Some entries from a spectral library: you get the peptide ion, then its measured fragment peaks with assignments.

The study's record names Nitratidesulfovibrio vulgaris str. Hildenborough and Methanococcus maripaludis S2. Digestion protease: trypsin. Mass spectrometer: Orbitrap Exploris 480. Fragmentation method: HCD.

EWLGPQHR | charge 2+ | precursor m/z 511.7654
102.056 3 a1
110.072 4 imm. H
129.103 24
130.066 9
130.086 4
132.081 3
147.113 7
157.061 17
157.097 4
175.120 13 y1
187.089 3
256.166 5
269.149 10 y4 2+
270.125 12
272.176 3
280.109 4
288.135 27 a2
297.660 18 y5 2+
298.120 20 b2-H2O
312.180 7 y2
316.130 19 b2
348.707 4
354.202 15 y6 2+
384.225 5
411.203 6 b3-H2O
433.759 7
438.729 5 y7-NH3 2+
440.239 3 y3
447.240 5 y7 2+
502.760 18 parent-H2O 2+
537.291 30 y4
559.351 5
577.288 6 y5-NH3
594.313 100 y5
690.372 4 y6-NH3
696.407 8
707.397 65 y6
763.411 5
767.445 9
866.513 6
How sure: 0.99

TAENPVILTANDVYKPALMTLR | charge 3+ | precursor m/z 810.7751
101.071 20
104.053 31 imm. M
110.072 31
120.081 45
129.102 95
136.076 28 imm. Y
143.118 19
145.098 38 a2
147.113 19
169.134 29 internal PV-CO
173.092 42 b2
175.119 21 y1
197.130 23 internal PV
200.103 18
217.137 21
244.095 23 internal EN
302.136 24 b3
310.213 25 internal PVI
416.178 23 b4
621.355 26
672.388 18
743.421 25
746.406 26 y13 2+
796.928 64 y14 2+
801.474 77 y7
853.473 86 y15 2+
859.405 23
902.507 18
910.014 84 y16 2+
929.575 23 y8
959.552 28 y17 2+
971.516 23
972.512 31
1008.076 100 y18 2+
1033.525 21
1042.541 30
1043.019 25
1092.616 41 y9
1191.692 18 y10
1420.749 19 y12
How sure: 0.99